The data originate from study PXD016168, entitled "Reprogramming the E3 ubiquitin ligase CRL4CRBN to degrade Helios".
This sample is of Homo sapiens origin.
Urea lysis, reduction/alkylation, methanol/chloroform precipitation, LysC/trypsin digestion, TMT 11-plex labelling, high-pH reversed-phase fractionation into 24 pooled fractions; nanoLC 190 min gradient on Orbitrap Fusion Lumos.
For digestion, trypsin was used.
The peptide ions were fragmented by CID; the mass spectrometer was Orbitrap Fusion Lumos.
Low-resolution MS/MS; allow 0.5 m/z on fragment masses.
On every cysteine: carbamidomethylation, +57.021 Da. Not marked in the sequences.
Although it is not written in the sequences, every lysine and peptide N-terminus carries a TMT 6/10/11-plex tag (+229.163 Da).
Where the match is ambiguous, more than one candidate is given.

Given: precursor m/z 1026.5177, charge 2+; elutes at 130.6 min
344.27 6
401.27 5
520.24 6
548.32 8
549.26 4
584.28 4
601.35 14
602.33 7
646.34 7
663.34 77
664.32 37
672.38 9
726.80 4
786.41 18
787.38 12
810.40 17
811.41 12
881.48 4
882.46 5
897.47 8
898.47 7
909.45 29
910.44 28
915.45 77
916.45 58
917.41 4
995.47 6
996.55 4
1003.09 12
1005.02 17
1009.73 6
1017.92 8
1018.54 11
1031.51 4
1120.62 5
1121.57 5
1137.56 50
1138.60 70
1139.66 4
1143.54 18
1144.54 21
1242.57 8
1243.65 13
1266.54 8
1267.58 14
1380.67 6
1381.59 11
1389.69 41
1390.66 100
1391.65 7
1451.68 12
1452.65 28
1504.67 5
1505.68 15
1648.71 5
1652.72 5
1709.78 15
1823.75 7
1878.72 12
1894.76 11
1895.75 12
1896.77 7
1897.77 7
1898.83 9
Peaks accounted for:
- 601.35: y5
- 672.38: y6 +A
- 786.41: y7 +N
- 915.45: y8 +E
- 1143.54: y10 +ID
- 1242.57: y11 +V
- 1389.69: y12 +F
- 1504.67: y13 +D
- 344.27: b1 +N
- 401.27: b2 +G
- 548.32: b3 +F
- 663.34: b4 +D
- 810.40: b5 +F
- 909.45: b6 +V
- 1137.56: b8 +ID
- 1266.54: b9 +E
- 1380.67: b10 +N
- 1451.68: b11 +A
- 584.28: y5-NH3
- 897.47: y8-H2O
- 646.34: b4-NH3
- 1120.62: b8-NH3
- 520.24: a3
- 881.48: a6
- 549.26: b3 13C
- 602.33: y5 13C
- 664.32: b4 13C
- 787.38: y7 13C
Matches:
* NGFDFVIDENAPVTER (confidence 0.99)
Chemical formula: C88[13C]4H139N22[15N]O30; Backbone bonds with an ion: 10 of 15; From protein: Mismatch repair endonuclease PMS2 (PMS2, P54278); Position in protein: 749-764; Order taken from the database: I7-D8, P12-R16